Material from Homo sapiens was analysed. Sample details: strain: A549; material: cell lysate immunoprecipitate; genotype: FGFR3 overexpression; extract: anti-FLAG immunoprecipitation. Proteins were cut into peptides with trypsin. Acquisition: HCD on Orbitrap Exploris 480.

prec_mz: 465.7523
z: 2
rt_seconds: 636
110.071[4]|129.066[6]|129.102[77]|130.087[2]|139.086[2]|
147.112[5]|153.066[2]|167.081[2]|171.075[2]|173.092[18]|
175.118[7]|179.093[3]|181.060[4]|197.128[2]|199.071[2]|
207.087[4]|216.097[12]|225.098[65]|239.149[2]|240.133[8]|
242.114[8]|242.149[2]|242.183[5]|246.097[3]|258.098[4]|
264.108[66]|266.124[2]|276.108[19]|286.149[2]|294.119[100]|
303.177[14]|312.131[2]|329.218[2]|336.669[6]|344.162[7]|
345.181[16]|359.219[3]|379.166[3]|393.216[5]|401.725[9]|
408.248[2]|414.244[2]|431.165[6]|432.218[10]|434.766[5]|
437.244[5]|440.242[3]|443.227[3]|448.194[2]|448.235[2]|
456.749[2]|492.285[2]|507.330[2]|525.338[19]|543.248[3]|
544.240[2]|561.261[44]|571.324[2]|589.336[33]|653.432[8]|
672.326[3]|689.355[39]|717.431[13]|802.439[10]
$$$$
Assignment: GALKEEQR
How sure: 0.99
Modifications: none
Chemical formula: C38H67N13O14
Precursor error: -3.2 ppm
Cleavages seen: 7 of 7
Residues the ladder does not order: none
Peak annotations: [(129.066, "b2"), (175.118, "y1"), (242.149, "b3"), (286.149, "y2-NH3"), (303.177, "y2"), (336.669, "y5-NH3++"), (345.181, "y5++"), (401.725, "y6++"), (432.218, "y3"), (437.244, "y7++"), (456.749, "precursor-H2O++"), (543.248, "y4-H2O"), (544.240, "y4-NH3"), (561.261, "y4"), (672.326, "y5-NH3"), (689.355, "y5"), (802.439, "y6")]